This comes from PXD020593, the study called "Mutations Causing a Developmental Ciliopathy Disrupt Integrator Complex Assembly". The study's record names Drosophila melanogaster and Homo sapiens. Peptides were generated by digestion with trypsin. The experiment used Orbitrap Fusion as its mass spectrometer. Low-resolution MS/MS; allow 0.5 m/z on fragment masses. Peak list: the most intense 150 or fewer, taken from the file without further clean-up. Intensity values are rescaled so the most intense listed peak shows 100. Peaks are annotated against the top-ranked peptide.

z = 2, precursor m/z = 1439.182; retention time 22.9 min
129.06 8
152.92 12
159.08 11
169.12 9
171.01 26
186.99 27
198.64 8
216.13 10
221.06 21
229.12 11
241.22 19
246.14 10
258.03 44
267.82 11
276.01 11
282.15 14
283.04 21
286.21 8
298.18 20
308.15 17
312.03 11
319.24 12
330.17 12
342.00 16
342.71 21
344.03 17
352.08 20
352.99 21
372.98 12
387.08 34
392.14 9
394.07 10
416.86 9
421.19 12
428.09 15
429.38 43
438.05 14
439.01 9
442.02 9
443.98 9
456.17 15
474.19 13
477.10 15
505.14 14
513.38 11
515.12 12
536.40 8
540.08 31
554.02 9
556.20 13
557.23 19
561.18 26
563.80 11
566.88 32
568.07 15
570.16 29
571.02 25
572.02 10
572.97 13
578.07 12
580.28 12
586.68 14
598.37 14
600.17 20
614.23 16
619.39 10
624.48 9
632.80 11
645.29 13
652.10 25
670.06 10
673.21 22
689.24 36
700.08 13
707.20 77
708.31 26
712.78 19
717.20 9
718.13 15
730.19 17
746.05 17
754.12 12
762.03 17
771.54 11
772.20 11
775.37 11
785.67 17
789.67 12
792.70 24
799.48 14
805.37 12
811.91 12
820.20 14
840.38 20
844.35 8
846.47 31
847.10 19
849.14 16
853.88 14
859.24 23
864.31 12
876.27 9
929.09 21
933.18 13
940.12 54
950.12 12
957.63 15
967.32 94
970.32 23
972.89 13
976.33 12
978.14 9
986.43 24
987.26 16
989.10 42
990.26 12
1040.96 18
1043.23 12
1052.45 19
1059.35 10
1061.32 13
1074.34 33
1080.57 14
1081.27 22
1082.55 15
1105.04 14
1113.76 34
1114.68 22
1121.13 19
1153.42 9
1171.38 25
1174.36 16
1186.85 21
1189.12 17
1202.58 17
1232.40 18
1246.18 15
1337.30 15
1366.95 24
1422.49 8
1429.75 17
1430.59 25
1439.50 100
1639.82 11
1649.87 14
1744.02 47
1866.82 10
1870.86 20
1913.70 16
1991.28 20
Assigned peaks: y4 (456.17); y6 (570.16); y7 (707.20); y8 (820.20); y9 (967.32); y10 (1080.57); b2 (171.01); b5 (557.23); b9 (989.10); y7-H2O (689.24); y18-H2O (1870.86); b2-H2O (152.92); b5-NH3 (540.08); b10-NH3 (1043.23); b11-H2O (1171.38); a7 (717.20); y7+i (708.31); b9+i (990.26)
Interpretation: IGEEQSTEDAEDGPPELLFIHGGHTAK
Probability: 90%
PTMs: none | Chemical formula: C124H189N33O46 | Monoisotopic mass: 2876.3464 Da | Bonds covered: 9 of 26 | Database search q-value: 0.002 | Protein: Chromatin assembly factor 1 p55 subunit (Caf1-55, Q24572) | Species: Drosophila melanogaster | Measured neutral mass: 2876.349 Da